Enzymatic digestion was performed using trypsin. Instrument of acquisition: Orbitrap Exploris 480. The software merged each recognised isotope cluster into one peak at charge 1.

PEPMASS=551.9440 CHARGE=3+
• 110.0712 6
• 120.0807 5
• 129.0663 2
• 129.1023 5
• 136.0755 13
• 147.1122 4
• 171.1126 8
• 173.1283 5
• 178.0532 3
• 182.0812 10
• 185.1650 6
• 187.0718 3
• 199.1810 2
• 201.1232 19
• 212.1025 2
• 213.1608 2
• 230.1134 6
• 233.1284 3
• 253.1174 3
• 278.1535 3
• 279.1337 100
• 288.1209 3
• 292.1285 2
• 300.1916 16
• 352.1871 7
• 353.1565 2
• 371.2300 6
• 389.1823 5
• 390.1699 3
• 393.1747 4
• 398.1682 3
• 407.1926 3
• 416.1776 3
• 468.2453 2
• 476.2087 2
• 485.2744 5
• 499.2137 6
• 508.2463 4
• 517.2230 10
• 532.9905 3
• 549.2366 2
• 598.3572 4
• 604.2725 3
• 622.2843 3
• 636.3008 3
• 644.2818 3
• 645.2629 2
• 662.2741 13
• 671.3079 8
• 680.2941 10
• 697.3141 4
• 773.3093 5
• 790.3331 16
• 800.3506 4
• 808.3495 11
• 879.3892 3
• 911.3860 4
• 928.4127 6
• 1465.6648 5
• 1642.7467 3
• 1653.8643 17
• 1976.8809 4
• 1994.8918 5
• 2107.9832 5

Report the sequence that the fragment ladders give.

For precursor m/z 551.9440 and charge 3+: neutral mass 1652.810 Da.

y ladder as read from the C-terminus, with water plus a proton (19.018) as the base:
y1 147.1122: +128.0944 = K
y2 278.1535: +131.0413 = M
y3 407.1926: +129.0391 = E
y4 508.2463: +101.0537 = T
y5 671.3079: +163.0616 = Y
y6 800.3506: +129.0427 = E
y7 928.4127: +128.0621 = Q
Gap between the last y ion and the whole peptide (MH+): 725.40 = a stretch that the mass alone does not identify

The b ions, taken from the N-terminus, build up from a proton (1.007):
b? 485.2744: +484.2671 = a stretch that the mass alone does not identify
b? 598.3572: +113.0828 = L/I

Joining the ladders at b 598.3572 and y 928.4127: 128.05 = Q

The steps fix {484.2671}LQQEYTEMK, where a mass stands for residues that they leave open. Mass does not tell L from I, so L stands for either.

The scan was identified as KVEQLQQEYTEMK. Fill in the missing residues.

KVEQ accounts for the 484.2671 gap (calc. 484.265).
Its calculated mass is 1652.808 Da, and the precursor gives 1652.810.

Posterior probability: 99%
Ions assigned:
147.1122 y1+ +K
278.1535 y2+ +M
407.1926 y3+ +E
508.2463 y4+ +T
671.3079 y5+ +Y
800.3506 y6+ +E
928.4127 y7+ +Q
485.2744 b4+
598.3572 b5+ +L
129.1023 y1-H2O+
389.1823 y3-H2O+
390.1699 y3-NH3+
911.3860 y7-NH3+
468.2453 b4-NH3+
136.0755 imm Y